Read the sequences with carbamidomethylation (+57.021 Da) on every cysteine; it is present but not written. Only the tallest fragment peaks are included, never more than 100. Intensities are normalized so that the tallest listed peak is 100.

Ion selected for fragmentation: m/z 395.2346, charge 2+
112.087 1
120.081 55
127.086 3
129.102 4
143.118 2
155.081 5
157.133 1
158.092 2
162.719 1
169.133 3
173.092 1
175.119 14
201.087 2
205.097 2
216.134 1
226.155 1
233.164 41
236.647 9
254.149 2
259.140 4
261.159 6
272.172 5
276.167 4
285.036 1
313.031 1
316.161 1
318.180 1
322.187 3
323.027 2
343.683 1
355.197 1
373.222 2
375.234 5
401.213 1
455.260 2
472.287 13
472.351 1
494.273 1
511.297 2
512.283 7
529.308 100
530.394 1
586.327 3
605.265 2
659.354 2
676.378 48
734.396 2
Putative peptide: FLGVTPR - 70% / FLGISPR - 10% / LFGVTPR - 5%
Measured neutral mass: 788.455 Da
Fragment assignments, taking the likeliest candidate:
  175.119 y1
  272.172 y2
  373.222 y3
  472.287 y4
  236.647 y4^2+
  529.308 y5
  261.159 b2
  318.180 b3
  158.092 y1-NH3
  455.260 y4-NH3
  511.297 y5-H2O
  512.283 y5-NH3
  233.164 a2
  355.197 int. GVTP
  112.087 Imm-R-NH3
  120.081 Imm-F

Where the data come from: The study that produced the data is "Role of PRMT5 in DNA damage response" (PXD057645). The sample originates from Homo sapiens. The digesting enzyme was trypsin. The spectra come from Orbitrap Exploris 240, and fragmentation was by HCD.